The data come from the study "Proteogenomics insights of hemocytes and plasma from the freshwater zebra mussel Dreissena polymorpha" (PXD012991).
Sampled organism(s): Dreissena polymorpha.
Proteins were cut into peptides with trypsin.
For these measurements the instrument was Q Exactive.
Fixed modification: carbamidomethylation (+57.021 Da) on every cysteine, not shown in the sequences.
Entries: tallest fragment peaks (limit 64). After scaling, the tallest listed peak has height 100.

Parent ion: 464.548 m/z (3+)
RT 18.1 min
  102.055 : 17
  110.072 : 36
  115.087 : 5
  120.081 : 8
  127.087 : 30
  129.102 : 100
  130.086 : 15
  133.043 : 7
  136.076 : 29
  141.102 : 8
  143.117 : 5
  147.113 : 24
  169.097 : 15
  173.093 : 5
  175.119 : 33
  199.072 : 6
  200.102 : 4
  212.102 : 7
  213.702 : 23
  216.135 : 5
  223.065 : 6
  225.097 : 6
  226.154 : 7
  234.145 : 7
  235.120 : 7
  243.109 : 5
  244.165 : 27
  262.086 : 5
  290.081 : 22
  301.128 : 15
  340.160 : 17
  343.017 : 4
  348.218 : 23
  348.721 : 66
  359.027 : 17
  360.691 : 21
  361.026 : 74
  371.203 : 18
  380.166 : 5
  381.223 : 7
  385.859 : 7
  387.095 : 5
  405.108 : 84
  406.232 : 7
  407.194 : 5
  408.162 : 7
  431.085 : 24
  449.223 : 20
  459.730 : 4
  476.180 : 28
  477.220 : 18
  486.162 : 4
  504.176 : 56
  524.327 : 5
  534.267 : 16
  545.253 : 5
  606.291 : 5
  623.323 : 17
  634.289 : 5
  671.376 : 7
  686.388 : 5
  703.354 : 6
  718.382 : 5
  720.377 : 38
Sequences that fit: {"CEDVPAPNQHPK": "highly likely, 90%"}
Formula: C58H90N18O20S; Monoisotopic mass: 1390.6299 Da; Explained intensity: 51%; Bonds covered: 8 of 11
Ion assignments:
102.055	E immonium
110.072	H immonium
129.102	y1-H2O
130.086	y1-NH3
133.043	a1
147.113	y1
226.154	y2-H2O
244.165	y2
262.086	a2
290.081	b2
340.160	int(PNQ)
360.691	y6^2
380.166	int(NQH)
381.223	y3
387.095	b3-H2O
405.108	b3
476.180	a4
477.220	int(PNQH)
486.162	b4-H2O
504.176	b4
606.291	y5-NH3
623.323	y5
703.354	y6-NH3
720.377	y6